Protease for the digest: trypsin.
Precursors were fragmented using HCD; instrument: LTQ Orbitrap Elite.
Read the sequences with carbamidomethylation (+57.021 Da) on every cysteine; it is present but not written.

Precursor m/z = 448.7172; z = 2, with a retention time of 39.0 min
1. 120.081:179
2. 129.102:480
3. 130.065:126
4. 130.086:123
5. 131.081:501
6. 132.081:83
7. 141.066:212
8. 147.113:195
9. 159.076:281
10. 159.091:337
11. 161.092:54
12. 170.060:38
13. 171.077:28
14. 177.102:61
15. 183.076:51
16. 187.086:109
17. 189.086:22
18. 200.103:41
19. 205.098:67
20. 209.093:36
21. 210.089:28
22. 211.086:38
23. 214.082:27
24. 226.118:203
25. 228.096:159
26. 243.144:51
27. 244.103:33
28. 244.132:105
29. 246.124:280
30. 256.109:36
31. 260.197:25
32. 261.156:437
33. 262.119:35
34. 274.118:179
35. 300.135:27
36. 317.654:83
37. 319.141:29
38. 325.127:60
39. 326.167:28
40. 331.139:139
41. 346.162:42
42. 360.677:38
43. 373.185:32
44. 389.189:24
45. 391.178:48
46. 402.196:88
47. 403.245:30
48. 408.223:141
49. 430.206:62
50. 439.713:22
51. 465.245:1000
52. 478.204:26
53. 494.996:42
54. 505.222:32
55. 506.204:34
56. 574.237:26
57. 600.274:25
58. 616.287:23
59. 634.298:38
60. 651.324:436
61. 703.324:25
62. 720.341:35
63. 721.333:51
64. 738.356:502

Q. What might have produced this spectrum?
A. GTSWGFNK
ID confidence: 0.99

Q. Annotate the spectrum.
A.
120.081  F immonium
129.102  y1-H2O
130.086  y1-NH3
131.081  a2
141.066  b2-H2O
147.113  y1
159.076  b2
159.091  W immonium
161.092  internal-TS-CO
171.077  internal-TS-H2O
177.102  internal-GF-CO
189.086  internal-TS
205.098  internal-GF
228.096  b3-H2O
243.144  y2-H2O
244.132  y2-NH3
246.124  internal-SW-CO
256.109  internal-SW-H2O
261.156  y2
262.119  internal-FN
274.118  internal-SW
317.654  y5-NH3^2
319.141  internal-GFN
326.167  y5^2
331.139  internal-SWG
360.677  y6-H2O^2
391.178  internal-WGF
408.223  y3
439.713  precursor-H2O^2
465.245  y4
505.222  internal-WGFN
634.298  y5-NH3
651.324  y5
720.341  y6-H2O
721.333  y6-NH3
738.356  y6

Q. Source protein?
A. Latent-transforming growth factor beta-binding protein 1 (LTBP1, Q14766), residues 586 to 593.

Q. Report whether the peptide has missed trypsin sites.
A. The peptide contains none.

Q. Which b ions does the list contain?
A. b2.